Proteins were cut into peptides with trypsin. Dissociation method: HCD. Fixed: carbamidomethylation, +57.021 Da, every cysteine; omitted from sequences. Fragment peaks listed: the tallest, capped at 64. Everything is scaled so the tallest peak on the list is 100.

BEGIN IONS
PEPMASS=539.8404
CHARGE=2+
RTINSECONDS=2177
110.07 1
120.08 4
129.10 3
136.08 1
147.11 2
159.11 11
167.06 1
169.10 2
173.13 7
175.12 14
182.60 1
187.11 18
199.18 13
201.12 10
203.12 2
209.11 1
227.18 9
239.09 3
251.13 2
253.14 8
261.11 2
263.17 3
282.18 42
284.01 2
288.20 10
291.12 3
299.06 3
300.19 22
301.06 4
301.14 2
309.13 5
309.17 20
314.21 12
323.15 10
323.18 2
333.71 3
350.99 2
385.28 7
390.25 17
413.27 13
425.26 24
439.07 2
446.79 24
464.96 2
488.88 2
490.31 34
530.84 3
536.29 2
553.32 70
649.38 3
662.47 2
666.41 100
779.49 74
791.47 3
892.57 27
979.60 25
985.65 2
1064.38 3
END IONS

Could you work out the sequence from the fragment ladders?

The precursor ion (m/z 539.8404, charge 2+) has a neutral mass of 1077.666 Da.

y ladder as read from the C-terminus, with water plus a proton (19.018) as the base:
y1 175.12: +156.10 = R
y2 288.20: +113.08 = L/I
y3 425.26: +137.06 = H
y4 553.32: +128.06 = Q
y5 666.41: +113.09 = L/I
y6 779.49: +113.08 = L/I
y7 892.57: +113.08 = L/I
y8 979.60: +87.03 = S
Remainder from the last y ion to MH+: 99.07 = V

b ions read from the N-terminal end; the starting point is a proton (1.007):
b2 187.11: +186.10 = perhaps S + V (order unknown)
b3 300.19: +113.08 = L/I
b4 413.27: +113.08 = L/I
b 791.47: +378.20 = a gap (residues unknown)
End of the b ladder to MH+ - H2O: 269.19 = perhaps L/I + R (order unknown)

So the match is VSLLIQHLR, and its mass works out to 1077.666 Da. Caveat: nothing in these steps tells L from I.

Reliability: 99%
Ion assignments: 175.12 (y1) | 288.20 (y2) | 425.26 (y3) | 553.32 (y4) | 666.41 (y5) | 333.71 (y5²⁺) | 779.49 (y6) | 390.25 (y6²⁺) | 892.57 (y7) | 446.79 (y7²⁺) | 979.60 (y8) | 490.31 (y8²⁺) | 187.11 (b2) | 300.19 (b3) | 413.27 (b4) | 791.47 (b7) | 536.29 (y4-NH3) | 649.38 (y5-NH3) | 169.10 (b2-H2O) | 282.18 (b3-H2O) | 159.11 (a2) | 385.28 (a4) | 530.84 (prec-H2O²⁺) | 173.13 (internal SL-CO) | 199.18 (internal LL-CO) | 201.12 (internal SL) | 227.18 (internal LL) | 314.21 (internal SLL) | 110.07 (Imm-H)